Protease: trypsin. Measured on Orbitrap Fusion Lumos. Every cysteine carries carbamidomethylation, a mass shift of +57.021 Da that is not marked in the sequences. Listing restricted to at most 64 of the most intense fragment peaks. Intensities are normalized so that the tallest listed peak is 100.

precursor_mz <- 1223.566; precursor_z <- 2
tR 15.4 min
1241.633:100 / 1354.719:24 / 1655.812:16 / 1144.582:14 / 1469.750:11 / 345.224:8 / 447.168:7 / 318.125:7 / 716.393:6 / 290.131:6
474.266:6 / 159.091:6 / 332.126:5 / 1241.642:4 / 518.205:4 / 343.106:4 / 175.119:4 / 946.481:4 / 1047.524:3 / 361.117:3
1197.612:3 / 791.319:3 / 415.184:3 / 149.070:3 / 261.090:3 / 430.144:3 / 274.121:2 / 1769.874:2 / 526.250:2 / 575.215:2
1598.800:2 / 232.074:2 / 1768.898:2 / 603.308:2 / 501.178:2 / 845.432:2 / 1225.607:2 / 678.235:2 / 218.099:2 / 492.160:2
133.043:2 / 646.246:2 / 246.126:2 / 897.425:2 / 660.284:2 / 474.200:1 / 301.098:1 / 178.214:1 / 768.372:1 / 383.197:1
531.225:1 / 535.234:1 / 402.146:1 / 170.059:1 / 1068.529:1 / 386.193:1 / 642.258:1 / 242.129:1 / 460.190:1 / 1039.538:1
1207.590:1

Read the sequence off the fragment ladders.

The precursor ion at m/z 1223.566 carries charge 2+, so its neutral mass is 2445.117 Da.

y fragments, read from the C-terminus, starting with one water and one proton (19.018):
y1 175.119: +156.101 = R
y3 345.224: +170.105 = a gap that fits A + V, or G + L/I (order open)
y4 474.266: +129.042 = E
y5 603.308: +129.042 = E
y6 716.393: +113.085 = L/I
y7 845.432: +129.039 = E
y8 946.481: +101.049 = T
y9 1047.524: +101.043 = T
y10 1144.582: +97.058 = P
y11 1241.633: +97.051 = P
y12 1354.719: +113.086 = L/I
y13 1469.750: +115.031 = D
y14 1598.800: +129.050 = E
y15 1655.812: +57.012 = G
y16 1768.898: +113.086 = L/I
From the last y ion up to MH+: 677.23 = a gap that this step does not resolve

From the N-terminus, the b series, with one proton (1.007) as its origin:
b2 318.125: +317.118 = a gap that fits M + W (order open)
b3 447.168: +129.043 = E
b4 518.205: +71.037 = A
b5 678.235: +160.030 = C(+57.02)
b6 791.319: +113.084 = L/I

That gives (317.118 Da)EACLGEDLPPTTELEE(170.105 Da)R; these steps do not settle the rest. Any L could be I.

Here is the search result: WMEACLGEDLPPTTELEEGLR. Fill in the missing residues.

317.118: WM, 317.120 by calculation
170.105: GL, 170.106 by calculation
The whole peptide comes to 2445.119 Da, against 2445.117 measured.

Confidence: near certain, 99%
Explained peaks:
ion	m/z
y1	175.12
y3	345.22
y4	474.27
y5	603.31
y6	716.39
y7	845.43
y8	946.48
y9	1047.52
y10	1144.58
y11	1241.63
y12	1354.72
y13	1469.75
y14	1598.80
y15	1655.81
y16	1768.90
b2	318.13
b3	447.17
b4	518.21
b5	678.24
b6	791.32
a2	290.13
internal AC	232.07
internal CL-28	246.13
internal ME	261.09
internal CL	274.12
internal MEA	332.13
internal EAC-18	343.11
internal EAC	361.12
internal LGED	415.18
internal EACL	474.20
internal MEAC	492.16
internal PPTTE	526.25
immonium C(cam)	133.04
immonium W	159.09